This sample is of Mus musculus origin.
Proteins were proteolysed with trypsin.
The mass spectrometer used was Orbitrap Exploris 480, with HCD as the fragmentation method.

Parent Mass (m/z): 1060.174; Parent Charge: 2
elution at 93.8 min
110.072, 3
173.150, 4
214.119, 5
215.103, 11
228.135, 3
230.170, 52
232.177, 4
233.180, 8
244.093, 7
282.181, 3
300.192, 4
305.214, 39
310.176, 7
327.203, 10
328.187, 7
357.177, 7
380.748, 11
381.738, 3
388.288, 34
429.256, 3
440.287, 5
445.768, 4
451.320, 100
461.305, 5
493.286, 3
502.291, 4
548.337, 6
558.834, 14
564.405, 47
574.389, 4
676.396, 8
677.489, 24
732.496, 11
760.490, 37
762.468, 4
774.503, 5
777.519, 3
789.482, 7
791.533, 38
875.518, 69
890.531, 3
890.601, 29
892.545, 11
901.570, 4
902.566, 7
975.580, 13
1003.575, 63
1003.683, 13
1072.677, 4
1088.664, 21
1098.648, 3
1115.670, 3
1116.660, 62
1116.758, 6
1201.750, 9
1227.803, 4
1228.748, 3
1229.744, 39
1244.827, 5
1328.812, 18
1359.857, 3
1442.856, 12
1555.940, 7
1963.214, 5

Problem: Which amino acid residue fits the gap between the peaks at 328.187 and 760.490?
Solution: The match is lysine (K) with a TMTpro tag: gap 432.303, residue mass 432.302.

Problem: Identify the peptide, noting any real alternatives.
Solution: [Acetyl]-ATLK[TMTpro]DQLIVNLLK[TMTpro]
How sure: 0.99
Lower-ranked matches: none found

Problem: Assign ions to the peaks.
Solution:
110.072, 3 [?]
173.150, 4 [?]
214.119, 5 [int. VN]
215.103, 11 [b2]
228.135, 3 [int. NL]
230.170, 52 [?]
232.177, 4 [?]
233.180, 8 [?]
244.093, 7 [int. DQ]
282.181, 3 [?]
300.192, 4 [a3]
305.214, 39 [tag ion]
310.176, 7 [b3-H2O]
327.203, 10 [int. IVN]
328.187, 7 [b3]
357.177, 7 [int. DQL]
380.748, 11 [?]
381.738, 3 [?]
388.288, 34 [?]
429.256, 3 [?]
440.287, 5 [int. LIVN]
445.768, 4 [?]
451.320, 100 [y1]
461.305, 5 [?]
493.286, 3 [b6-H2O^2]
502.291, 4 [b6^2]
548.337, 6 [int. K[TMTpro]D]
558.834, 14 [b7^2]
564.405, 47 [y2]
574.389, 4 [?]
676.396, 8 [int. K[TMTpro]DQ]
677.489, 24 [y3]
732.496, 11 [a4]
760.490, 37 [b4]
762.468, 4 [int. TLK[TMTpro]D]
774.503, 5 [y4-NH3]
777.519, 3 [?]
789.482, 7 [int. LK[TMTpro]DQ]
791.533, 38 [y4]
875.518, 69 [b5]
890.531, 3 [?]
890.601, 29 [y5]
892.545, 11 [?]
901.570, 4 [?]
902.566, 7 [?]
975.580, 13 [a6]
1003.575, 63 [b6]
1003.683, 13 [y6]
1072.677, 4 [?]
1088.664, 21 [a7]
1098.648, 3 [b7-H2O]
1115.670, 3 [?]
1116.660, 62 [b7]
1116.758, 6 [?]
1201.750, 9 [a8]
1227.803, 4 [y8-NH3]
1228.748, 3 [?]
1229.744, 39 [b8]
1244.827, 5 [y8]
1328.812, 18 [b9]
1359.857, 3 [y9]
1442.856, 12 [b10]
1555.940, 7 [b11]
1963.214, 5 [?]

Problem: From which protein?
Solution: L-lactate dehydrogenase A chain (Ldha, P06151), residues 2 to 14.